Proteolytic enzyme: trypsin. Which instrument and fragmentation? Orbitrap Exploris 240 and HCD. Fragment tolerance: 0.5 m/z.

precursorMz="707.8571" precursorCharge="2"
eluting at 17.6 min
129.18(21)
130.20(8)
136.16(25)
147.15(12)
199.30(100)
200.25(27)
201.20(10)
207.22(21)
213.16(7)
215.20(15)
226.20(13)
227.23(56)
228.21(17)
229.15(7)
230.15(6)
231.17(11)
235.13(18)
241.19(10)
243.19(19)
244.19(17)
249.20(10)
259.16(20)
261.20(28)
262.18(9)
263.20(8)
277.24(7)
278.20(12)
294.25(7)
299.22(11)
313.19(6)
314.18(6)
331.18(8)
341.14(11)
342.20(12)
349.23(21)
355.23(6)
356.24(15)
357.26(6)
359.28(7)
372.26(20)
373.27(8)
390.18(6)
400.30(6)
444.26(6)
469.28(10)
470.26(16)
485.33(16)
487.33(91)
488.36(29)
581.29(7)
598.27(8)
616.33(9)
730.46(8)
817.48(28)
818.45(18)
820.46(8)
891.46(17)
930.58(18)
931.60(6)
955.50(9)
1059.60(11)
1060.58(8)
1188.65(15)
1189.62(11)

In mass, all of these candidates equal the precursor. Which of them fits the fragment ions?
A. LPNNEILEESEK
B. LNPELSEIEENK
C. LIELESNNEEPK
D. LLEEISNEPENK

D; LLEEISNEPENK.

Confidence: 0.99
Peak labels: 129.18 is y1-H2O, 147.15 is y1, 199.30 is a2, 227.23 is b2, 243.19 is y2-H2O, 261.20 is y2, 356.24 is b3, 372.26 is y3-H2O, 390.18 is y3, 469.28 is y4-H2O, 470.26 is y4-NH3, 485.33 is b4, 487.33 is y4, 488.36 is y4+i, 598.27 is b5 or y5-H2O, 616.33 is y5, 730.46 is y6, 817.48 is y7, 818.45 is y7+i, 930.58 is y8, 931.60 is y8+i, 1059.60 is y9, 1060.58 is y9+i, 1188.65 is y10, 1189.62 is y10+i